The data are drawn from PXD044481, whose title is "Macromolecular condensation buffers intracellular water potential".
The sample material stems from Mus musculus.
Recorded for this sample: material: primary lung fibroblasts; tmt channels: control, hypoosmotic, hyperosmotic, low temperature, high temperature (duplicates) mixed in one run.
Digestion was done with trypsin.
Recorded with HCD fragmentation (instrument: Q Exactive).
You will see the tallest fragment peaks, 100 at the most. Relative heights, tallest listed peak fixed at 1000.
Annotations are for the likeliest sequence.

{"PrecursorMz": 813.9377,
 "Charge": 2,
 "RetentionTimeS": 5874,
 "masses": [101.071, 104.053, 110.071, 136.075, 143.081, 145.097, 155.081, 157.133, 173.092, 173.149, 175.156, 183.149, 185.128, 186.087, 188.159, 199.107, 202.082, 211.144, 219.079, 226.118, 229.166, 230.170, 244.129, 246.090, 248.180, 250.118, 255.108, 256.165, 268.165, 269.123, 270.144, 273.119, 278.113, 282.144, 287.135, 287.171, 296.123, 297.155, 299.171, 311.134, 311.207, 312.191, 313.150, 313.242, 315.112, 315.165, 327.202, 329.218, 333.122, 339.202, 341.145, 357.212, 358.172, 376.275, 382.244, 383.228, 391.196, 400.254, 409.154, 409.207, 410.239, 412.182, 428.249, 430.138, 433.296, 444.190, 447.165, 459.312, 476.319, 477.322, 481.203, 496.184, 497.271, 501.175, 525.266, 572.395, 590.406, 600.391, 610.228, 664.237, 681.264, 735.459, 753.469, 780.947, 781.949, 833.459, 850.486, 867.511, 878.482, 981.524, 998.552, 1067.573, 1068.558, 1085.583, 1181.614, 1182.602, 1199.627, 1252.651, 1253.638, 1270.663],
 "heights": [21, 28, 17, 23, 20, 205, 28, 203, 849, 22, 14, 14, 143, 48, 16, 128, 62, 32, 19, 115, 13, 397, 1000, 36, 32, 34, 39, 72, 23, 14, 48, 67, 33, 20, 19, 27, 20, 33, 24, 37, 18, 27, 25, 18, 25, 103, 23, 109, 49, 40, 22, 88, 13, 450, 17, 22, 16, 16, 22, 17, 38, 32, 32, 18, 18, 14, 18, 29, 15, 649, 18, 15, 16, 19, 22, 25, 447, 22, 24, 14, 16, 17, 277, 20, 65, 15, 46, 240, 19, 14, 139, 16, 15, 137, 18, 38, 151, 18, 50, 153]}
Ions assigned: 104.053 is immonium M; 136.075 is immonium Y; 143.081 is int. AA; 145.097 is a2; 155.081 is b2-H2O; 157.133 is int. AI-CO; 173.092 is b2; 185.128 is int. AI; 186.087 is int. AN; 202.082 is int. NS; 219.079 is int. SM; 226.118 is b3-H2O; 230.170 is whole tag; 244.129 is b3; 246.090 is int. MN; 250.118 is int. NY-CO; 255.108 is int. ANS-H2O; 256.165 is int. AAI; 273.119 is int. ANS; 278.113 is int. NY; 299.171 is int. IAN; 315.112 is int. NSM-H2O; 327.202 is int. AAIA; 329.218 is a4; 333.122 is int. NSM; 339.202 is b4-H2O; 357.212 is b4; 376.275 is y1; 391.196 is int. NYL; 400.254 is a5; 409.154 is int. MNY; 410.239 is b5-H2O; 428.249 is b5; 447.165 is int. NSMN; 459.312 is y2-H2O; 477.322 is y2; 496.184 is int. SMNY; 525.266 is b6-NH3; 572.395 is y3-H2O; 590.406 is y3; 735.459 is y4-H2O; 753.469 is y4; 850.486 is y5-NH3; 867.511 is y5; 981.524 is y6-NH3; 998.552 is y6; 1067.573 is y7-H2O; 1068.558 is y7-NH3; 1085.583 is y7; 1181.614 is y8-H2O; 1182.602 is y8-NH3; 1199.627 is y8; 1252.651 is y9-H2O; 1253.638 is y9-NH3; 1270.663 is y9
Top hit: TAAIANSMNYLTK[TMT6plex] [confident]
Theoretical neutral mass: 1625.8650 Da
Cleavages seen: 11 of 12
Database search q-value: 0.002
Protein match: UDP-glucose:glycoprotein glucosyltransferase 1 (Uggt1, Q6P5E4)
Position in protein: 732-744
Observed mass: 1625.861 Da